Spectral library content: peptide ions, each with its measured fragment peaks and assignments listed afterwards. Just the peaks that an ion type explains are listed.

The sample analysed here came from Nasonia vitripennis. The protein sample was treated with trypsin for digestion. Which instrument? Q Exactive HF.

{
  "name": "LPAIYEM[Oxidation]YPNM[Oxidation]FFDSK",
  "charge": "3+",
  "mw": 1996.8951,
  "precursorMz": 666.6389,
  "peak_mz": [147.113, 183.148, 234.144, 282.181, 349.169, 440.148, 496.235, 501.222, 643.306, 687.377, 721.320, 834.411, 840.385, 937.440, 997.465, 1001.437],
  "int": [57, 25, 100, 38, 21, 36, 24, 43, 33, 33, 23, 58, 21, 61, 30, 73],
  "ann": ["y1", "a2", "y2", "b3", "y3", "int. YEM[Oxidation]", "y4", "y8++", "y5", "b6", "int. PAIYEM[Oxidation]", "b7", "y7-CH4SO", "y8-CH4SO", "b8", "y8"]
}
Certainty: high

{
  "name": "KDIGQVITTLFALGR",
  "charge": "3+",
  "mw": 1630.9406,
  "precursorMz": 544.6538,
  "peak_mz": [120.081, 175.120, 215.113, 219.113, 232.139, 299.171, 345.224, 416.261, 525.264, 542.291, 563.328, 613.365, 624.338, 641.360, 676.412, 754.442, 777.459, 837.479, 878.506, 938.528, 956.537, 1069.621],
  "int": [20, 7, 4, 6, 12, 7, 18, 42, 5, 21, 100, 7, 5, 53, 26, 13, 22, 6, 44, 13, 13, 4],
  "ann": ["F immonium", "y1", "y2-NH3", "int. FA", "y2", "int. IGQ", "y3", "y4", "b5-NH3", "b5", "y5", "a6", "b6-NH3", "b6", "y6", "b7", "y7", "b8-H2O", "y8", "b9-H2O", "b9", "b10"]
}
Certainty: high

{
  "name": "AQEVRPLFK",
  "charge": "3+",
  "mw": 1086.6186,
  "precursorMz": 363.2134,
  "peak_mz": [84.045, 84.081, 86.097, 102.055, 120.081, 129.102, 130.086, 147.112, 183.076, 200.102, 294.180, 380.246, 444.768, 499.795, 500.284, 504.313],
  "int": [42, 58, 89, 10, 56, 82, 63, 100, 19, 13, 15, 15, 26, 13, 42, 10],
  "ann": ["E-H2O immonium", "K-NH3 immonium", "L/I immonium", "E immonium", "F immonium", "y1-H2O", "y1-NH3", "y1", "b2-NH3", "b2", "y2", "y6++", "y7++", "y8-H2O++", "y8-NH3++", "y4"]
}
Certainty: high

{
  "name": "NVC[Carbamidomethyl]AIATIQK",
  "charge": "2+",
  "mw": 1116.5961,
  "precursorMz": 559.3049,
  "peak_mz": [84.045, 84.081, 86.097, 101.071, 129.102, 130.086, 133.043, 147.113, 186.123, 214.118, 345.159, 489.301, 673.421, 744.464, 904.494],
  "int": [15, 26, 91, 11, 46, 12, 17, 28, 100, 23, 9, 10, 17, 18, 33],
  "ann": ["Q-NH3 immonium", "K-NH3 immonium", "L/I immonium", "Q immonium", "y1-H2O", "y1-NH3", "C(cam) immonium", "y1", "a2", "b2", "int. C[Carbamidomethyl]AI", "y4", "y6", "y7", "y8"]
}
Certainty: high